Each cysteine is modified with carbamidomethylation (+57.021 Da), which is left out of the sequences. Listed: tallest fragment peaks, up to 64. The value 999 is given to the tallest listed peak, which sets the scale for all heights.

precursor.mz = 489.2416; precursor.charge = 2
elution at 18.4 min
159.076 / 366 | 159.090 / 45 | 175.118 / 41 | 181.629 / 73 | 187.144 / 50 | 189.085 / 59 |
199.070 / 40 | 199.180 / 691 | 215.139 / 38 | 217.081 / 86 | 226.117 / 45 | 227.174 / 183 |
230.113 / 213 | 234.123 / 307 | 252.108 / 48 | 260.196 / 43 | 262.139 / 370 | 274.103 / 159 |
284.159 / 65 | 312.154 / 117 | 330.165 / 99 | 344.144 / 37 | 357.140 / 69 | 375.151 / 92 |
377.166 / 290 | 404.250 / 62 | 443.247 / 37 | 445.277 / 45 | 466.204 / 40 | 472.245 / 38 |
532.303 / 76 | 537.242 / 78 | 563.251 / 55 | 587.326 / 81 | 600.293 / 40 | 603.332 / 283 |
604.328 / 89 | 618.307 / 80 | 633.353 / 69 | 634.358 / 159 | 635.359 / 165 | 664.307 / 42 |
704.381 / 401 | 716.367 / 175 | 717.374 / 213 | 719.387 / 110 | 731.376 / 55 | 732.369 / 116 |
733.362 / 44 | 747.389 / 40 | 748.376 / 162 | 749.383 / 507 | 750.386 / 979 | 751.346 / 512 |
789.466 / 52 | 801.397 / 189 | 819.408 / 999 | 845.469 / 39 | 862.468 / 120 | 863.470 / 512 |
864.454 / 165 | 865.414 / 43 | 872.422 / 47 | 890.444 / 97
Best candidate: SADTILDDK [0.99]
PTMs: none | Molecular formula: C40H68N10O18 | Bonds covered: 6 of 8 | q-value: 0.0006 | Peptide ends: one end was not made by the enzyme
Peak annotations:
262.139: y2
377.166: y3
603.332: y5
704.381: y6
819.408: y7
890.444: y8
159.076: b2
274.103: b3
375.151: b4
801.397: y7-H2O
357.140: b4-H2O
312.154: int. DTI-H2O
330.165: int. DTI
344.144: int. LDD
443.247: int. DTIL

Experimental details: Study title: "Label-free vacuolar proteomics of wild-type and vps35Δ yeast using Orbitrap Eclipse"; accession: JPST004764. Species of origin: Saccharomyces cerevisiae. Sample conditions: strain: BY4741; material: isolated vacuoles; genotype: vps35 deletion; time: stationary phase. Digested with trypsin. The instrument was Orbitrap Eclipse, and the fragmentation method was HCD.